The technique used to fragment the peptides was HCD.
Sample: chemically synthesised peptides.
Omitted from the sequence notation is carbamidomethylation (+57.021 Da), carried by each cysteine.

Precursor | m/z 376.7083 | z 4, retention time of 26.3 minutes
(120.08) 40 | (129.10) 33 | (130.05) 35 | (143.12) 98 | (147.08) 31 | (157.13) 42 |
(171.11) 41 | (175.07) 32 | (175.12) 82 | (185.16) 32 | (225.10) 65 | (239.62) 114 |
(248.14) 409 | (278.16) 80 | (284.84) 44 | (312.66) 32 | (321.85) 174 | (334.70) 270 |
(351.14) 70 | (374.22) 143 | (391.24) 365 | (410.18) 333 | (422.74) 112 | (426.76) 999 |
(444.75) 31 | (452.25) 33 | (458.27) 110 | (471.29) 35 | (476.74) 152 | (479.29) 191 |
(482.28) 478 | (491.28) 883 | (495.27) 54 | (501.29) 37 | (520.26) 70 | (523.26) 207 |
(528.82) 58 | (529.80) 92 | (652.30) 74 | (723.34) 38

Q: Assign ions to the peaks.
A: y1 175.12, y4++ 278.16, y5++ 334.70, y6++ 391.24, y7++ 426.76, y7+++ 284.84, y8++ 491.28, b2 225.10, b4 410.18, b5 523.26, b6 652.30, b7 723.34, y8-H2O++ 482.28, a5 495.27, int. GL-CO 143.12, int. GL 171.11

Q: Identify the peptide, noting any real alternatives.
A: SHQGLEALLSHRR, 99%

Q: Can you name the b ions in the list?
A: b2, b4, b5, b6 and b7.

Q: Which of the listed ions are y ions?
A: y1, y4, y5, y6, y7 and y8.

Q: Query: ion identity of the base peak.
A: At m/z 426.76 the ion is y7++, which denotes the last 7 residues (ALLSHRR), charge 2+.